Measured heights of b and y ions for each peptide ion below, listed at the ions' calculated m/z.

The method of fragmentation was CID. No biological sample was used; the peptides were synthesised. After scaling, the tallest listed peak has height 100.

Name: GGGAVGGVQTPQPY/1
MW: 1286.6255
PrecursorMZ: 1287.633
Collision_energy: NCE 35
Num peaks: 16
456.220 1 b7
504.245 29 y4
555.289 8 b8
605.293 24 y5
683.347 14 b9
733.352 21 y6
784.395 99 b10
832.420 4 y7
881.448 6 b11
889.441 6 y8
946.463 32 y9
1009.506 100 b12
1045.531 17 y10
1106.559 8 b13
1116.568 4 y11
1173.590 14 y12

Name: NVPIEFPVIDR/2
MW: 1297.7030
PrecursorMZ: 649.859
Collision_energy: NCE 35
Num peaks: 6
214.119 2 b2
543.303 100 y9++
599.351 2 y5
746.420 2 y6
875.462 2 y7
1085.599 17 y9

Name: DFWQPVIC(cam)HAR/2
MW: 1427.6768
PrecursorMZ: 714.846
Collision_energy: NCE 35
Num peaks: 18
263.103 3 b2
383.215 2 y3
426.729 2 y7++
449.182 12 b3
490.758 2 y8++
543.246 13 y4
577.241 6 b4
583.798 12 y9++
656.330 6 y5
657.332 10 y10++
755.398 3 y6
773.362 2 b6
852.451 100 y7
886.446 4 b7
980.509 12 y8
1166.589 1 y9
1183.535 1 b9
1254.572 2 b10

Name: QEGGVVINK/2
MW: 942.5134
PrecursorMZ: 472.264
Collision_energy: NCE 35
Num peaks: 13
147.113 7 y1
258.108 15 b2
261.156 84 y2
315.130 3 b3
343.713 18 y7++
374.240 100 y3
570.288 3 b6
572.377 15 y5
629.398 7 y6
683.372 4 b7
686.420 61 y7
797.415 3 b8
815.462 3 y8

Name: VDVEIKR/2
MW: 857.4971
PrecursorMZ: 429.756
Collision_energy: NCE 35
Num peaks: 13
175.119 10 y1
215.103 9 b2
273.174 2 y4++
303.214 9 y2
314.171 5 b3
322.708 100 y5++
380.222 27 y6++
416.298 20 y3
443.214 4 b4
545.341 26 y4
556.298 4 b5
644.409 20 y5
759.436 7 y6

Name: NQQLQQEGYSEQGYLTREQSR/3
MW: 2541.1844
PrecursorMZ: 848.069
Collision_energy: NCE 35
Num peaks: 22
243.109 2 b2
371.167 10 b3
445.246 3 y7++
484.251 10 b4
555.289 4 y9++
612.310 4 b5
619.318 5 y10++
683.839 4 y11++
727.355 21 y12++
740.369 5 b6
808.887 7 y13++
837.398 36 y14++
869.411 3 b7
901.919 40 y15++
965.948 64 y16++
1012.477 4 b17++
1029.977 88 y17++
1076.998 1 b18++
1086.519 77 y18++
1089.496 2 b9
1141.028 3 b19++
1150.549 100 y19++

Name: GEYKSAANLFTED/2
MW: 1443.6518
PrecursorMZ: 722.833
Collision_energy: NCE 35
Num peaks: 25
263.087 6 y2
350.135 2 b3
364.135 27 y3
467.735 2 b9++
478.230 1 b4
511.203 43 y4
541.269 13 b10++
548.269 6 y10++
565.262 2 b5
591.793 21 b11++
624.288 22 y5
629.801 6 y11++
636.299 10 b6
656.314 94 b12++
694.322 100 y12++
707.336 32 b7
738.330 10 y6
809.368 6 y7
821.379 22 b8
880.405 2 y8
934.463 61 b9
967.437 2 y9
1081.531 71 b10
1095.532 4 y10
1182.579 36 b11

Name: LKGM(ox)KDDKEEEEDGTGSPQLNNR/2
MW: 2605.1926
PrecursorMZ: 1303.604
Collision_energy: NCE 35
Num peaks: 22
403.205 2 y3
516.289 1 y4
574.338 2 b5
689.365 6 b6
741.400 16 y6
804.392 14 b7
828.432 4 y7
885.454 7 y8
932.487 1 b8
933.407 2 b17++
986.501 3 y9
1043.523 100 y10
1045.963 12 b19++
1061.530 3 b9
1080.986 2 y19++
1154.503 3 y20++
1158.550 13 y11
1159.526 7 b21++
1183.014 15 y21++
1190.572 6 b10
1247.062 2 y22++
1287.592 11 y12

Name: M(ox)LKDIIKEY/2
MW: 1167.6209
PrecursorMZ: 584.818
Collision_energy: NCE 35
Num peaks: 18
182.081 4 y1
252.628 2 b4++
261.127 5 b2
311.124 6 y2
389.222 3 b3
429.760 7 b7++
439.219 25 y3
454.758 5 y7++
494.281 100 b8++
504.249 13 b4
511.300 2 y8++
617.333 16 b5
665.387 6 y5
730.417 62 b6
780.414 11 y6
858.512 35 b7
908.509 10 y7
987.554 2 b8

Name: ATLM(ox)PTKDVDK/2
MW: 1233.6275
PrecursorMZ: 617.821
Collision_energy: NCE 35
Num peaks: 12
262.140 11 y2
361.208 26 y3
433.212 11 b4
475.237 19 y8++
476.235 7 y4
531.779 37 y9++
582.302 7 y10++
802.430 100 y7
874.434 26 b8
949.466 15 y8
973.502 11 b9
1088.529 15 b10

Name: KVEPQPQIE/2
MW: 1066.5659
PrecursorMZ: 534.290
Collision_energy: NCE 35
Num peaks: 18
227.637 1 b4++
228.171 3 b2
261.145 15 y2
340.192 3 b6++
357.213 72 b3
389.203 2 y3
404.222 11 b7++
454.266 3 b4
460.764 92 b8++
486.256 98 y4
582.325 88 b5
614.314 2 y5
679.377 10 b6
711.367 100 y6
807.436 37 b7
840.410 6 y7
920.520 42 b8
939.478 1 y8